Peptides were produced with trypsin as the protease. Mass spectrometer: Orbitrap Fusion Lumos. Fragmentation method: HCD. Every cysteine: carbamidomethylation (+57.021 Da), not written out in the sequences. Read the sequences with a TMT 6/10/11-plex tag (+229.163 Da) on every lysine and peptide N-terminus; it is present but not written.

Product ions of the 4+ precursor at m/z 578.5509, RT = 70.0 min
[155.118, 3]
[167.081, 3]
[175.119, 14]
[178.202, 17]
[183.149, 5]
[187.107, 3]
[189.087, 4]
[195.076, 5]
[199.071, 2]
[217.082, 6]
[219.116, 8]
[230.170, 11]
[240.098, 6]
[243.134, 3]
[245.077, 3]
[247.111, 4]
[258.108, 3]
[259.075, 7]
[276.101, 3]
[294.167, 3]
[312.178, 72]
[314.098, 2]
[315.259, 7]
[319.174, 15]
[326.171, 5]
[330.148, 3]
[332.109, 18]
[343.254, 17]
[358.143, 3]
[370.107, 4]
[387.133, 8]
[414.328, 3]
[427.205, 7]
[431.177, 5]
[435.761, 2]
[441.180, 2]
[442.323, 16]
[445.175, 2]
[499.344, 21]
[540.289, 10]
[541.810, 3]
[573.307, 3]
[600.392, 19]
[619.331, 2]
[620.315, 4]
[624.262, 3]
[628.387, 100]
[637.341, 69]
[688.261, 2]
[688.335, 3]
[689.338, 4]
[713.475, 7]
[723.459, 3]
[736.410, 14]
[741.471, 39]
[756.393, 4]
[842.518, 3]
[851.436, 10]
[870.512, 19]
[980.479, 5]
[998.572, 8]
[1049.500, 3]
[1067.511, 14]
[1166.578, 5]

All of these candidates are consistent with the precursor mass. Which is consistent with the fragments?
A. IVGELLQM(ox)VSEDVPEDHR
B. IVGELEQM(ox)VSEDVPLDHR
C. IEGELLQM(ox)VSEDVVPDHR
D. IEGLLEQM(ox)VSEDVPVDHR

Chosen: B (IVGELEQM(ox)VSEDVPLDHR).

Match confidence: 0.99
Marked peaks: 628.39 = b_4 | 312.18 = y_2 | 637.34 = y_5 | 741.47 = b_5 | 499.34 = b_3 | 870.51 = b_6 | 600.39 = a_4 | 332.11 = int(SED) | 343.25 = b_1 | 442.32 = b_2 | 319.17 = y_5++ | 1067.51 = y_9 | 736.41 = y_6 | 175.12 = y_1 | 230.17 = cleaved tag | 851.44 = y_7 | 540.29 = y_4 | 998.57 = b_7 | 219.12 = int(M(ox)V-CO) | 427.21 = y_3 | 713.48 = a_5 | 315.26 = a_1 | 240.10 = int(EQ-H2O) | 217.08 = int(SE) | 980.48 = y_8 | 1166.58 = y_10 | 326.17 = int(PLD) | 431.18 = int(VSED) | 620.32 = y_5-NH3 | 189.09 = int(SE-CO) | 247.11 = int(M(ox)V) | 187.11 = int(VS) | 243.13 = int(EL) | 294.17 = y_2-H2O | 723.46 = b_5-H2O | 842.52 = a_6 | 276.10 = int(QM(ox)) | 414.33 = a_2 | 245.08 = int(ED) | 258.11 = int(EQ) | 1049.50 = y_9-H2O | 314.10 = int(SED-H2O) | 199.07 = int(SE-H2O) | 619.33 = y_5-H2O